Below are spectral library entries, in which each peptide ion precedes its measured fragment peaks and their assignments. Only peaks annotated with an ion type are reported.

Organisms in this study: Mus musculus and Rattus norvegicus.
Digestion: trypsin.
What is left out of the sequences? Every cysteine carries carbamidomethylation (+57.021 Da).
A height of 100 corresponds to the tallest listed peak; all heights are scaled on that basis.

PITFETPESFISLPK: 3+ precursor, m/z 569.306
102.05 ... 10 <imm. E>
120.08 ... 48 <imm. F>
129.10 ... 15 <y1-H2O+>
130.09 ... 5 <y1-NH3+>
147.11 ... 13 <y1+>
173.13 ... 9 <internal IS-CO>
183.15 ... 40 <a2+>
199.11 ... 25 <internal TP>
201.12 ... 6 <internal IS>
207.11 ... 12 <internal SF-CO>
211.14 ... 21 <b2+>
215.14 ... 6 <internal IT>
221.13 ... 21 <internal TF-CO>
226.15 ... 19 <y2-H2O+>
227.10 ... 33 <internal PE>
235.11 ... 10 <internal SF>
244.17 ... 100 <y2+>
249.12 ... 17 <internal TF>
277.12 ... 4 <internal FE>
294.18 ... 16 <b3-H2O+>
296.12 ... 6 <internal PES-H2O>
312.19 ... 28 <b3+>
314.13 ... 9 <internal PES>
330.18 ... 5 <internal SFI-H2O>
348.19 ... 7 <internal SFI>
357.25 ... 11 <y3+>
360.15 ... 6 <internal TFE-H2O>
378.16 ... 8 <internal TFE>
431.27 ... 6 <a4+>
435.22 ... 7 <internal SFIS>
441.24 ... 8 <b4-H2O+>
444.28 ... 35 <y4+>
459.26 ... 10 <b4+>
461.20 ... 9 <internal PESF>
479.21 ... 7 <internal TFET>
500.28 ... 14 <y9-H2O++>
509.29 ... 16 <y9++>
557.36 ... 23 <y5+>
560.31 ... 6 <a5+>
588.30 ... 17 <b5+>
671.34 ... 21 <b6-H2O+>
689.35 ... 20 <b6+>
704.43 ... 12 <y6+>
791.47 ... 35 <y7+>
920.51 ... 13 <y8+>
1017.55 ... 8 <y9+>
Confidence: 0.99

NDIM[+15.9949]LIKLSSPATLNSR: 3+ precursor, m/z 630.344
141.10 ... 12 <internal PA-CO>
169.10 ... 15 <internal PA>
201.12 ... 10 <internal LS>
202.08 ... 20 <a2+>
230.08 ... 65 <b2+>
233.13 ... 15 <internal IM[+15.9949]-CO>
261.13 ... 27 <internal IM[+15.9949]>
262.15 ... 8 <y2+>
270.15 ... 8 <internal PAT>
326.14 ... 9 <b3-NH3+>
343.16 ... 29 <b3+>
370.70 ... 17 <y7-H2O++>
374.21 ... 29 <internal IM[+15.9949]L>
376.19 ... 23 <y3+>
379.71 ... 31 <y7++>
489.28 ... 32 <y4+>
490.20 ... 22 <b4+>
590.33 ... 51 <y5+>
603.28 ... 19 <b5+>
661.36 ... 48 <y6+>
716.36 ... 11 <b6+>
758.42 ... 100 <y7+>
845.46 ... 38 <y8+>
932.47 ... 50 <y9+>
957.54 ... 11 <b8+>
1045.57 ... 34 <y10+>
1173.64 ... 16 <y11+>
Confidence: 0.99

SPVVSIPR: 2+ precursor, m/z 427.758
158.09 ... 2 <y1-NH3+>
175.12 ... 11 <y1+>
185.09 ... 5 <b2+>
255.14 ... 28 <y2-NH3+>
256.17 ... 5 <a3+>
266.15 ... 22 <b3-H2O+>
272.17 ... 18 <y2+>
284.16 ... 17 <b3+>
365.22 ... 4 <b4-H2O+>
383.23 ... 2 <b4+>
385.26 ... 7 <y3+>
472.29 ... 100 <y4+>
571.36 ... 40 <y5+>
Confidence: 0.99